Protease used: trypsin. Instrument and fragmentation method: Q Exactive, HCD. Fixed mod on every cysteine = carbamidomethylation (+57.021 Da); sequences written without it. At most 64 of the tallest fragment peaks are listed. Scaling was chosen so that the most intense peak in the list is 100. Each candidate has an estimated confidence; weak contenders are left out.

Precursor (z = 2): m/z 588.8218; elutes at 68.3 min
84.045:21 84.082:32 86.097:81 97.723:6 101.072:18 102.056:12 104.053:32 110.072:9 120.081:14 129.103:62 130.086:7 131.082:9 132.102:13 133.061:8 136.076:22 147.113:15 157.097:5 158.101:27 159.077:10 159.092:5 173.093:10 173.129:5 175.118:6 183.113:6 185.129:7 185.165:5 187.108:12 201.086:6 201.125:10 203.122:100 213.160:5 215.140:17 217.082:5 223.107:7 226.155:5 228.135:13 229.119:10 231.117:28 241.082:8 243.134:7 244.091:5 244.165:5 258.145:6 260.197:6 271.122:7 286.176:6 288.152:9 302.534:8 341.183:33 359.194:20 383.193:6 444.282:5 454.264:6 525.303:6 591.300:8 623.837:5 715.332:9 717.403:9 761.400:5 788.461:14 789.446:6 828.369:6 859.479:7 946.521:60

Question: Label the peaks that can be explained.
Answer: 203.122 (a2), 86.097 (imm L/I), 129.103 (y1-H2O), 946.521 (y9), 84.082 (imm K-NH3), 104.053 (imm M), 231.117 (b2), 84.045 (imm E-H2O), 147.113 (y1), 788.461 (y7), 102.056 (imm E), 717.403 (y6), 859.479 (y8), 130.086 (y1-NH3), 258.145 (internal-VSA), 260.197 (y2)

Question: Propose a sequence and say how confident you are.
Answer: MVSAATNELLK
ID confidence: near certain
Competing matches: none close

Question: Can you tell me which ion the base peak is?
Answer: m/z 203.122 is labelled a2, which refers to the first 2 residues (MV), charge 1+, minus CO.